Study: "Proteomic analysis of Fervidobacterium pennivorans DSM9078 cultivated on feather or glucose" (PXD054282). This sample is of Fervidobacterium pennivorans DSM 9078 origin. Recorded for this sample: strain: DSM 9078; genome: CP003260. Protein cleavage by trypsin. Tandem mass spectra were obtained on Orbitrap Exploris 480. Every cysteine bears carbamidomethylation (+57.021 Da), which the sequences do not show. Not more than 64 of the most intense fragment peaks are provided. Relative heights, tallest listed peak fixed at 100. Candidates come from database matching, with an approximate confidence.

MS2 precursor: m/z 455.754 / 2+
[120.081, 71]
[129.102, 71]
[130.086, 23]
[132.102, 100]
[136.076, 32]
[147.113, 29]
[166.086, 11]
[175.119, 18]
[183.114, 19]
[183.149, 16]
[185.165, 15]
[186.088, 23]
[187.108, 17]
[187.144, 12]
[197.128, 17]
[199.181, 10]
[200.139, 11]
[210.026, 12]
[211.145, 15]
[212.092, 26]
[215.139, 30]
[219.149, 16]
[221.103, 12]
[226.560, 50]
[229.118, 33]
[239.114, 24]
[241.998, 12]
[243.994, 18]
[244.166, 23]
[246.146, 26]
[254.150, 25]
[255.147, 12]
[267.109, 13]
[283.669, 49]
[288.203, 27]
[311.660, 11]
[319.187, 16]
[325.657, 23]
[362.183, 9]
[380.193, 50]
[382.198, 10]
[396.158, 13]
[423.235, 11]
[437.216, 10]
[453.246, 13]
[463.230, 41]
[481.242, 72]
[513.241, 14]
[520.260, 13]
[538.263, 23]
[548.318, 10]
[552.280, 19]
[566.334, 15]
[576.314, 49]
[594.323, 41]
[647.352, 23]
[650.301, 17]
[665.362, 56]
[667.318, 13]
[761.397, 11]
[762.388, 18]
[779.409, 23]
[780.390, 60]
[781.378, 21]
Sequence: LEHTIANL
Estimated confidence: 98%
Alternative assignments: none
Modifications: none | Calculated mass: 909.4920 Da | Share of listed intensity explained: 42% | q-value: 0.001 | Measured neutral mass: 909.493 Da | Peptide ends: one end was not made by the enzyme | Order not fixed by the main ion series: L1-H3
Explained peaks:
[120.081, 71] ?
[129.102, 71] ?
[130.086, 23] ?
[132.102, 100] y1
[136.076, 32] ?
[147.113, 29] ?
[166.086, 11] ?
[175.119, 18] ?
[183.114, 19] ?
[183.149, 16] ?
[185.165, 15] ?
[186.088, 23] ?
[187.108, 17] ?
[187.144, 12] ?
[197.128, 17] ?
[199.181, 10] ?
[200.139, 11] ?
[210.026, 12] ?
[211.145, 15] ?
[212.092, 26] ?
[215.139, 30] a2
[219.149, 16] ?
[221.103, 12] ?
[226.560, 50] ?
[229.118, 33] y2-NH3
[239.114, 24] ?
[241.998, 12] ?
[243.994, 18] ?
[244.166, 23] ?
[246.146, 26] y2
[254.150, 25] ?
[255.147, 12] ?
[267.109, 13] ?
[283.669, 49] ?
[288.203, 27] ?
[311.660, 11] ?
[319.187, 16] ?
[325.657, 23] ?
[362.183, 9] b3-H2O
[380.193, 50] b3
[382.198, 10] ?
[396.158, 13] ?
[423.235, 11] int. HTIA
[437.216, 10] ?
[453.246, 13] a4
[463.230, 41] b4-H2O
[481.242, 72] b4
[513.241, 14] ?
[520.260, 13] ?
[538.263, 23] ?
[548.318, 10] ?
[552.280, 19] ?
[566.334, 15] a5
[576.314, 49] b5-H2O
[594.323, 41] b5
[647.352, 23] b6-H2O
[650.301, 17] ?
[665.362, 56] b6
[667.318, 13] ?
[761.397, 11] b7-H2O
[762.388, 18] b7-NH3
[779.409, 23] b7
[780.390, 60] y7-NH3
[781.378, 21] ?